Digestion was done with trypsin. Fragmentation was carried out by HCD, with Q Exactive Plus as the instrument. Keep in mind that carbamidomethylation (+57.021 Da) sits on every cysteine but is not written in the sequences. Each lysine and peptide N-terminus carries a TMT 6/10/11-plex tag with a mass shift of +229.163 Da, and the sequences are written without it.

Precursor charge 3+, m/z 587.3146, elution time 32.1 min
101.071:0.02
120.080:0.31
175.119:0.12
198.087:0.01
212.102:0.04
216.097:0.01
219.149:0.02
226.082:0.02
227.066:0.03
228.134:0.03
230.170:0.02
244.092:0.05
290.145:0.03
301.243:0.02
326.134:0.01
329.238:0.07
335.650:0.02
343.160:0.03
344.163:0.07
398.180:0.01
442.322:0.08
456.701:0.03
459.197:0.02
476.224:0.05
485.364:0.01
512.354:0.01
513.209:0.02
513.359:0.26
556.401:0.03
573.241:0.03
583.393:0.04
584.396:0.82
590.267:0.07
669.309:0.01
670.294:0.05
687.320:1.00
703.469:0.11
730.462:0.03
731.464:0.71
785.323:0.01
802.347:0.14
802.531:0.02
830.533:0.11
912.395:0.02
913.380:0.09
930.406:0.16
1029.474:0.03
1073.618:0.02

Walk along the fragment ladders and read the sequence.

The neutral mass calculated from the precursor m/z 587.3146 and charge 3+ is 1758.922 Da.

y ions: C-terminus first, starting mass water plus a proton (19.018):
y1 175.119: +156.101 = R
y2 290.145: +115.026 = D
y3 476.224: +186.079 = W
y4 590.267: +114.043 = N
y5 687.320: +97.053 = P
y6 802.347: +115.027 = D
y7 930.406: +128.059 = Q
y8 1029.474: +99.068 = V
MH+ exceeds the last y ion by 730.46, corresponding to unidentified residues

b series, N-terminal end first, starting from the mass of a proton (1.007):
b1 329.238: +328.231 = V with the terminal +229.16
b2 442.322: +113.084 = L/I
b3 513.359: +71.037 = A
b4 584.396: +71.037 = A
b5 731.464: +147.068 = F
b6 830.533: +99.069 = V
b8 1073.618: +243.085 = a gap that may be D + Q, or E + N, or G + W (this step gives no order)

The peptide VLAAFVQDPNWDR is the match, with a theoretical mass of 1758.926 Da. The ladders do not distinguish L from I.

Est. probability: 0.99
Peak identities: imm(Q) = 101.071, imm(F) = 120.080, y1 = 175.119, internal-PN = 212.102, internal-QD-CO = 216.097, internal-VQ = 228.134, whole tag = 230.170, internal-QD = 244.092, y2 = 290.145, a1 = 301.243, b1 = 329.238, y5-NH3 2+ = 335.650, internal-VQD = 343.160, y5 2+ = 344.163, internal-PNW = 398.180, b2 = 442.322, y7-H2O 2+ = 456.701, y3-NH3 = 459.197, y3 = 476.224, a3 = 485.364, internal-DPNW = 513.209, b3 = 513.359, a4 = 556.401, y4-NH3 = 573.241, b4 = 584.396, y4 = 590.267, y5-H2O = 669.309, y5-NH3 = 670.294, y5 = 687.320, a5 = 703.469, b5 = 731.464, y6-NH3 = 785.323, y6 = 802.347, a6 = 802.531, b6 = 830.533, y7-H2O = 912.395, y7-NH3 = 913.380, y7 = 930.406, y8 = 1029.474, b8 = 1073.618